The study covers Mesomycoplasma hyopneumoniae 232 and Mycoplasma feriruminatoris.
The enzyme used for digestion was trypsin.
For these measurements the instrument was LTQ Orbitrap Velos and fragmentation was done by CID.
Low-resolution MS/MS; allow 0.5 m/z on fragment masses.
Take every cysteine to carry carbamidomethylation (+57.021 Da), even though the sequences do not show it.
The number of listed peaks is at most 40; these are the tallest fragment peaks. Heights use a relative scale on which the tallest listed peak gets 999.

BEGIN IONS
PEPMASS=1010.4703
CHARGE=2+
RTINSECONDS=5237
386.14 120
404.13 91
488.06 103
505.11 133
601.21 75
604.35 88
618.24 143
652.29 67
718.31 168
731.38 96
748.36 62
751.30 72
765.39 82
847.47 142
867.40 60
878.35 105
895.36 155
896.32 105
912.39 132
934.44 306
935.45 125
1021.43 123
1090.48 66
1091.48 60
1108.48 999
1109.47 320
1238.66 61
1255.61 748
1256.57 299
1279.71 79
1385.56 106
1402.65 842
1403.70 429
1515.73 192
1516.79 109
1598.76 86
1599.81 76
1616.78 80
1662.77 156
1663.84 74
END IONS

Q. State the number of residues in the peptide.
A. Peptide length = 17 residues.

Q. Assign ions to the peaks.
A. 386.14 -> y(3)-H2O; 404.13 -> y(3); 488.06 -> b(4)-NH3; 505.11 -> b(4); 601.21 -> b(5)-NH3; 604.35 -> y(5); 618.24 -> b(5); 718.31 -> y(6); 748.36 -> b(6)-NH3; 765.39 -> b(6); 847.47 -> y(7); 895.36 -> b(7)-NH3; 896.32 -> b(7)-NH3 13C; 912.39 -> b(7); 934.44 -> y(8); 935.45 -> y(8) 13C; 1021.43 -> y(9); 1090.48 -> y(10)-H2O; 1108.48 -> y(10); 1109.47 -> y(10) 13C; 1238.66 -> y(11)-NH3; 1255.61 -> y(11); 1256.57 -> y(11) 13C; 1385.56 -> y(12)-NH3; 1402.65 -> y(12); 1403.70 -> y(12) 13C; 1515.73 -> y(13); 1516.79 -> y(13) 13C; 1598.76 -> b(14)-H2O; 1616.78 -> b(14); 1662.77 -> y(14); 1663.84 -> y(14) 13C

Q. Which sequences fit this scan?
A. NNEFIFFSSSENSIEQK
Confidence: 99%